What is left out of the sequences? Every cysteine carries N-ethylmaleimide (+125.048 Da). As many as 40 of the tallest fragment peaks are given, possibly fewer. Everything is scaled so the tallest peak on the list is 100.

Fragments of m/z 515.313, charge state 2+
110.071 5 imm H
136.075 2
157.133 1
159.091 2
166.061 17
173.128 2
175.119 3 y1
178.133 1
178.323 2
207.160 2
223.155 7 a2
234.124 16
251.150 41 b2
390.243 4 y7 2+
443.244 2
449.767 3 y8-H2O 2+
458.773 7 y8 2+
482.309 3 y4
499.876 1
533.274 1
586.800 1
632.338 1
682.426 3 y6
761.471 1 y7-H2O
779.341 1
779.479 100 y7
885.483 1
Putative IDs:
1) IHPSLPLPR (confident)
Molecular formula: C48H80N14O11; Theoretical neutral mass: 1028.6131 Da; Bond coverage: 5 of 8; Precursor neutral mass: 1028.611 Da; Residues whose order the peaks leave open: S4-L5, P6-P8

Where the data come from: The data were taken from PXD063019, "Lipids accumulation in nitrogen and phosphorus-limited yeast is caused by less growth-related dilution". Species listed for the study: Yarrowia lipolytica and Rhodotorula toruloides. Recorded for this sample: strain: IFO0880; material: cells; method: label-free data-dependent acquisition, Orbitrap Fusion Lumos. The digesting enzyme was trypsin. Ion dissociation was performed by HCD.